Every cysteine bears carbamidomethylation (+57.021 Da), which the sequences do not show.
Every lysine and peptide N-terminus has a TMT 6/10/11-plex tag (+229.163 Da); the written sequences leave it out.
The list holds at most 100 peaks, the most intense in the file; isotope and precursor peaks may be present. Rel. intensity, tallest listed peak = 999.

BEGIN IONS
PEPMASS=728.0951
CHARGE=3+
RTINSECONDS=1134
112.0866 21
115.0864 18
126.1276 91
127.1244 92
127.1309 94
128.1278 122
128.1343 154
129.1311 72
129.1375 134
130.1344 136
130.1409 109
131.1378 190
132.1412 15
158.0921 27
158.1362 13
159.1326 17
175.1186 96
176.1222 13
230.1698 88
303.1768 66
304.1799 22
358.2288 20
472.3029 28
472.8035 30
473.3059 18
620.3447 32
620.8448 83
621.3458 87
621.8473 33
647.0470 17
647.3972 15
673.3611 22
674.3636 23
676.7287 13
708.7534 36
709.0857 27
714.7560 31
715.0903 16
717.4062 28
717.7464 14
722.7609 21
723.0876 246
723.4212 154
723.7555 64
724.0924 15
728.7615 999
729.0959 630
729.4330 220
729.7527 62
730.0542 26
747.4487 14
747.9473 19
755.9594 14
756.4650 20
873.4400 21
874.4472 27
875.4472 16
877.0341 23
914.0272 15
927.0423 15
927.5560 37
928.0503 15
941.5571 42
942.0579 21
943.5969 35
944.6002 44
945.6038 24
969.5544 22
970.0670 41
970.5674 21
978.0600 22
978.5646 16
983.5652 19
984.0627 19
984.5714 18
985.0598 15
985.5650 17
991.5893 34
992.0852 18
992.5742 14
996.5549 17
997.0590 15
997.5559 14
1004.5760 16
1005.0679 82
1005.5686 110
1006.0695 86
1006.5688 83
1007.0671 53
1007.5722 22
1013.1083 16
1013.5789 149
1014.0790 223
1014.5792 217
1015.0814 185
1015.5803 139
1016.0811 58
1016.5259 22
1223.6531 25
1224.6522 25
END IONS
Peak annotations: 175.1186 y1; 303.1768 y3; 673.3611 y6; 873.4400 y8; 620.3447 y11^2+; 358.2288 b1; 943.5969 b4; 472.3029 b4^2+; 1004.5760 b14^2+; 158.0921 y1-17; 112.0866 R-17 immonium; 230.1698 intact tag; 126.1276 reporter ion; 127.1244 reporter ion; 127.1309 reporter ion; 128.1278 reporter ion; 128.1343 reporter ion; 129.1311 reporter ion; 129.1375 reporter ion; 130.1344 reporter ion; 130.1409 reporter ion; 131.1378 reporter ion; 132.1412 reporter ion iso1; 176.1222 y1 iso1; 304.1799 y3 iso1; 472.8035 b4^2+ iso1; 473.3059 b4^2+ iso2
Candidate peptides:
1) QKVEPLRAELQEGAR - 99%
Modifications: only the fixed ones
Calculated mass: 2181.2635 Da
Share of listed intensity explained: 26%
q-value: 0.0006
Organism: Homo sapiens
Neutral mass: 2181.263 Da
Residues the ladder does not order: K2-E4, P5-R7, A8-E9, L10-E12, G13-A14

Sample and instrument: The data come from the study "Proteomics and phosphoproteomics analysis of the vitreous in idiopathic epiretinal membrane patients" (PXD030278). The biological source of the sample is Homo sapiens. The sample: material: vitreous humor. Digestion was done with trypsin. For these measurements the instrument was Orbitrap Exploris 480 and fragmentation was done by HCD.